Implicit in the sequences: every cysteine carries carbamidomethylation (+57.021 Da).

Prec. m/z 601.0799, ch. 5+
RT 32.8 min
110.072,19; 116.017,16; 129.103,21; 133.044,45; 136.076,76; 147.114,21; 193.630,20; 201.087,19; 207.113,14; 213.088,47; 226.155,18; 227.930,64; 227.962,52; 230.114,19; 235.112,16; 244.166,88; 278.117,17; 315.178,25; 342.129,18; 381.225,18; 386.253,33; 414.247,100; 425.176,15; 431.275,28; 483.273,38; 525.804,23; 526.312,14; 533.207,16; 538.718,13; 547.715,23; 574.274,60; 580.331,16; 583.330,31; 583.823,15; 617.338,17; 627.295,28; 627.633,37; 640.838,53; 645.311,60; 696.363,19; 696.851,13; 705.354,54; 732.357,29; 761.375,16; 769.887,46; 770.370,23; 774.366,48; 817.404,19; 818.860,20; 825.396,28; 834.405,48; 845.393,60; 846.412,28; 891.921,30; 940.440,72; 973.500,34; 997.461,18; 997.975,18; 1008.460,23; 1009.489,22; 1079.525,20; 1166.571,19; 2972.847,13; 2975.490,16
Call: RASVCAEAYNPDEEEDDAESRIIHPK [0.99]
Modified residues: only the fixed ones | Chemical formula: C124H193N37O48S | Monoisotopic mass: 3000.3519 Da | Mass error: +3.7 ppm | Share of listed intensity explained: 68% | Backbone bonds with an ion: 18 of 25 | Residues the ladder does not order: R1-S3, A18-I23
Fragment ions: imm. H (110.07); y1-18 (129.10); imm. C(cam) (133.04); imm. Y (136.08); y1 (147.11); internal-AE (201.09); internal-PD (213.09); y2-18 (226.16); y2 (244.17); internal-YN (278.12); b3 (315.18); internal-PDE (342.13); y3 (381.23); a4 (386.25); b4 (414.25); y9^2 (525.80); b5 (574.27); y10^2 (583.33); y16^3 (627.30); y16^3 M+1 (627.63); y11^2 (640.84); b6 (645.31); y12-18^2 (696.36); y12-17^2 (696.85); y12^2 (705.35); y13-17^2 (761.38); y13^2 (769.89); b7 (774.37); a8 (817.40); y14-18^2 (825.40); y14^2 (834.41); b8 (845.39); y15^2 (891.92); y16^2 (940.44); y17^2 (997.46); b9 (1008.46)

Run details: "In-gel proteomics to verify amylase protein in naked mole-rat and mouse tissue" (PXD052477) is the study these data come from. Organisms in this study: Mus musculus and Heterocephalus glaber. Sample conditions: extract: in-gel tryptic digest. The peptides come from proteins digested with trypsin. Acquired on Orbitrap Exploris 480 with HCD.